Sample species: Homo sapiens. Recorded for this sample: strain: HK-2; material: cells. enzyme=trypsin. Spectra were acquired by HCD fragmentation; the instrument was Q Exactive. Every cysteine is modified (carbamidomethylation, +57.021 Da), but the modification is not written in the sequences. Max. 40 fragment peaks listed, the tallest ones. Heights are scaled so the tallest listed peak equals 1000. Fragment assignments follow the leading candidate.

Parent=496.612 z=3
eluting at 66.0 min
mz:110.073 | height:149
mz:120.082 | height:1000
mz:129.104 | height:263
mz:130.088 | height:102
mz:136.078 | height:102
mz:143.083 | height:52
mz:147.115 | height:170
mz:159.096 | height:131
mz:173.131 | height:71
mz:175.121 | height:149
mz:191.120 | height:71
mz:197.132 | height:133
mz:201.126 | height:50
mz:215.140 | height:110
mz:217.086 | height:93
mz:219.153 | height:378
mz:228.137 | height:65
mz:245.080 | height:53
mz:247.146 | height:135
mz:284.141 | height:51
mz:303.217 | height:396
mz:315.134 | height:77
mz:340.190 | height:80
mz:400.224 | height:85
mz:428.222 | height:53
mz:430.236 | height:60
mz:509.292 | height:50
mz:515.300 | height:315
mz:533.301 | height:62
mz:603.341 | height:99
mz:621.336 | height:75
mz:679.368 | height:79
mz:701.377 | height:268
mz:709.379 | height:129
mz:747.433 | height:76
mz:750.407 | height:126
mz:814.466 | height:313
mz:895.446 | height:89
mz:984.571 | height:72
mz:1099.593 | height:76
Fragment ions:
175.121 → y1+ +R
303.217 → y2+ +K
515.300 → y4+ +PD
701.377 → y5+ +W
814.466 → y6+ +L
984.571 → y8+ +GI
1099.593 → y9+ +D
621.336 → y11++ +AA
247.146 → b2+ +VF
219.153 → a2+
143.083 → internal-AA
284.141 → internal-WP
315.134 → internal-AADG
120.082 → imm(F)
159.096 → imm(W)
Likeliest peptide: VFAADGILWPDKR
Chance of being right: 0.99
Modified residues: none
Calculated mass: 1486.7932 Da
Bond coverage: 8 of 12
Protein match: Procollagen-lysine,2-oxoglutarate 5-dioxygenase 2 (PLOD2, O00469)
Species: Homo sapiens
Precursor neutral mass: 1486.814 Da
Order not shown by the fragments: V1-F2, G6-I7, P10-D11